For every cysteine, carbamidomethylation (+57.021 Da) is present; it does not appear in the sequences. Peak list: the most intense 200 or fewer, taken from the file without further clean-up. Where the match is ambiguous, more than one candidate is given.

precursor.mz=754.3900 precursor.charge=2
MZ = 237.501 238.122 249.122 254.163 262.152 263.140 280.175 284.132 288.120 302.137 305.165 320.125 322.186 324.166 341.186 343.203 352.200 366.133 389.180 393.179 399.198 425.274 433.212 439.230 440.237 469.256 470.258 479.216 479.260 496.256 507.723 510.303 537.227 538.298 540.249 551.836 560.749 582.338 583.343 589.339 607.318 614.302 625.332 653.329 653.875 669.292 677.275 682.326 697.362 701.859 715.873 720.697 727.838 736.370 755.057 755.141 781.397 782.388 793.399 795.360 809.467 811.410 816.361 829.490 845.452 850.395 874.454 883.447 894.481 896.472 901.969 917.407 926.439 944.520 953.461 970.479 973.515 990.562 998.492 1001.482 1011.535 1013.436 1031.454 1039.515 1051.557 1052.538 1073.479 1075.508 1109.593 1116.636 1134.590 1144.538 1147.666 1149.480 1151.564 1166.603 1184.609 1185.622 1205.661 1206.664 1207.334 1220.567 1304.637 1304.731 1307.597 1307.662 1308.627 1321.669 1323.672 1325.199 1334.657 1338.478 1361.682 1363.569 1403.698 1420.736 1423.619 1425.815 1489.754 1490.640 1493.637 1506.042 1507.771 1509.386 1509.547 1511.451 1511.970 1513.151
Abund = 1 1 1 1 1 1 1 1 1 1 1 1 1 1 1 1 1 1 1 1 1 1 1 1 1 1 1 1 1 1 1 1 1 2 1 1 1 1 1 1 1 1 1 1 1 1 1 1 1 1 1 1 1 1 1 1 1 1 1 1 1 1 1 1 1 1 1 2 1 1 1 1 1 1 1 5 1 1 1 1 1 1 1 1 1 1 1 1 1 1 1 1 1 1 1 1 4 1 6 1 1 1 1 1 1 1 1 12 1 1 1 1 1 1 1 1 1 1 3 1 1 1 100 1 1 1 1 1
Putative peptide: SVHK[+86.0368]SWDIFFR
How sure: 0.90
Not ruled out: none found
Backbone bonds with an ion: 9 of 10
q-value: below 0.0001
Protein match: 2-oxoglutarate dehydrogenase complex component E1 (Ogdh, Q60597)
Precursor neutral mass: 1506.765 Da
Residues whose order the peaks leave open: F10-R11
Peak annotations: 1507.771 = precursor, 1321.669 = y9, 970.479 = y7, 1184.609 = y8, 883.447 = y6, 538.298 = b4, 324.166 = b3, 926.439 = b7, 625.332 = b5, 697.362 = y5, 582.338 = y4, 1039.515 = b8, 1420.736 = y10, 510.303 = a4, 793.399 = b6-H2O, 1185.622 = y8 iso1, 469.256 = y3, 811.410 = b6, 607.318 = b5-H2O, 322.186 = y2, 1166.603 = y8-H2O, 439.230 = HK[+86.0368]S internal, 1304.637 = y9-NH3

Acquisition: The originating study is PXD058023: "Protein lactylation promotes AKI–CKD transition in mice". Organism: Mus musculus. Recorded for this sample: material: kidney. The protease used was trypsin. The data come from timsTOF Pro. Charge deconvolution was applied to those fragments whose charge was readable.